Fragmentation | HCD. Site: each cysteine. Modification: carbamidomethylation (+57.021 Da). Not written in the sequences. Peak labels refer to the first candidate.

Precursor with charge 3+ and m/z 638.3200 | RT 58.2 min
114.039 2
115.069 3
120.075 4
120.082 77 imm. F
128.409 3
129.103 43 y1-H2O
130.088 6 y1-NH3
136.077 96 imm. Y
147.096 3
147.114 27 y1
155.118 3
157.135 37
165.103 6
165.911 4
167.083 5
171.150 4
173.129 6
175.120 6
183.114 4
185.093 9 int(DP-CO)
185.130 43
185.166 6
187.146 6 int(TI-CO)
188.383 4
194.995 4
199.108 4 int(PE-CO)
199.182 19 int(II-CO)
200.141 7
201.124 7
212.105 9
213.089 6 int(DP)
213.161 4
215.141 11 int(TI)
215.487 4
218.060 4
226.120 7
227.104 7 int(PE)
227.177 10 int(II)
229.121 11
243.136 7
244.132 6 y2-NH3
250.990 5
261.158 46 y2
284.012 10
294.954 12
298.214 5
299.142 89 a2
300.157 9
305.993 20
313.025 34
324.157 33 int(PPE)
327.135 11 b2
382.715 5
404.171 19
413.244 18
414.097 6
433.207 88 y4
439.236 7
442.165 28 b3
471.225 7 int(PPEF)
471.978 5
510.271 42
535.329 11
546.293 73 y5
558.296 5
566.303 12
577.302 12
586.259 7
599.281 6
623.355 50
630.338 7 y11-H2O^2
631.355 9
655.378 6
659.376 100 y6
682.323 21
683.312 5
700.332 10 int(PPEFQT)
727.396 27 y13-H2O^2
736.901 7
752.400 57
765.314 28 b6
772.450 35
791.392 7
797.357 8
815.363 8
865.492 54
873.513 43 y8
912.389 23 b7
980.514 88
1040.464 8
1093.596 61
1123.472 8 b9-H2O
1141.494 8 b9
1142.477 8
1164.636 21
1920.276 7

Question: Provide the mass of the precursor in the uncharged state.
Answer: The calculation (m/z − 1.00728) × 3 returns 1911.938 Da.

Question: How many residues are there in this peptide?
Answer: 16 residues.

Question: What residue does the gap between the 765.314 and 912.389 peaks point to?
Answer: The interval measures 147.075 and matches phenylalanine (F), residue mass 147.068.

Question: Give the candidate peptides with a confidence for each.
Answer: YYDPPEFQTIIIGDNK [very high]